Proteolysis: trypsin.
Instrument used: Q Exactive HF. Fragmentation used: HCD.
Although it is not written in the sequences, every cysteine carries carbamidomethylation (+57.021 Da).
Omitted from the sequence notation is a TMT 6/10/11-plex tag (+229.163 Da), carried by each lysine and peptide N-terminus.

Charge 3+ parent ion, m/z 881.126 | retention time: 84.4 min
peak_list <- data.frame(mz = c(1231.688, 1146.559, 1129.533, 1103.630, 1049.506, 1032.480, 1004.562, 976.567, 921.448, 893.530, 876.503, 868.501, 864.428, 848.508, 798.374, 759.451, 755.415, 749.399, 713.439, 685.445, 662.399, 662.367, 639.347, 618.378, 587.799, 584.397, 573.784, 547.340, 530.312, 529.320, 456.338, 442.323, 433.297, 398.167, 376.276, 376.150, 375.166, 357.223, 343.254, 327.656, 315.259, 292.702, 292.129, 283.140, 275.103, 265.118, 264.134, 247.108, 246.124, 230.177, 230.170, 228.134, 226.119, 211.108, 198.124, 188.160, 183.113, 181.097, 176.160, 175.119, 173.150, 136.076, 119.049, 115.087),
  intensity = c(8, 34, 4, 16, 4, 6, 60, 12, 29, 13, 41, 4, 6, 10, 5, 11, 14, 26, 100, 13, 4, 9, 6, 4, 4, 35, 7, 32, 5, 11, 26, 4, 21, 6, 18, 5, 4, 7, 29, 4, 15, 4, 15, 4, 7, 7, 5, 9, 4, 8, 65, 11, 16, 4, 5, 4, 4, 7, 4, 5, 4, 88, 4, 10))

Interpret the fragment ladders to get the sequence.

The 3+ precursor ion, m/z 881.126, has neutral mass 2640.356 Da.

y series from the C-terminal end, starting value H2O + H+ (19.018):
y1 376.276: +357.258 = K(+229.16)
y2 433.297: +57.021 = G
y3 547.340: +114.043 = N
y4 662.367: +115.027 = D
y5 749.399: +87.032 = S
y6 864.428: +115.029 = D
y7 921.448: +57.020 = G
y8 1049.506: +128.058 = Q
y9 1146.559: +97.053 = P
Step from the final y ion to the whole peptide (MH+): 1494.80 = residues left unassigned

b series, reading in from the N-terminus, initial value a proton (1.007):
b1 343.254: +342.247 = L/I with the terminal +229.16
b2 456.338: +113.084 = L/I
b3 584.397: +128.059 = Q
b4 713.439: +129.042 = E
b5 876.503: +163.064 = Y
b6 1004.562: +128.059 = Q
b7 1103.630: +99.068 = V
b8 1231.688: +128.058 = Q

Across the two ladders, b 1231.688 to the complement of y 1146.559: 264.12 = a mass that would fit T + Y

That gives LLQEYQVQ[gap 264.12]PQGDSDNGK; these steps do not settle the rest. L = Leu or Ile.

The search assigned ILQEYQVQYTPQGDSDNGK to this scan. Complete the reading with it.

264.12: YT, 264.111 by calculation
The whole peptide comes to 2640.344 Da, against 2640.356 measured.

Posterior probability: 0.99
Interpreted peaks:
136.08	immonium Y
198.12	int PQ-CO
226.12	int PQ
228.13	int QV
230.17	tag ion
247.11	int YT-H2O
264.13	int YQ-CO
265.12	int YT
283.14	int PQG
292.13	int YQ
315.26	a1
343.25	b1
376.28	y1
398.17	int PQGD
433.30	y2
456.34	b2
530.31	y3-NH3
547.34	y3
573.78	y9^2
584.40	b3
662.37	y4
685.45	a4
713.44	b4
749.40	y5
848.51	a5
864.43	y6
876.50	b5
921.45	y7
976.57	a6
1004.56	b6
1032.48	y8-NH3
1049.51	y8
1103.63	b7
1129.53	y9-NH3
1146.56	y9
1231.69	b8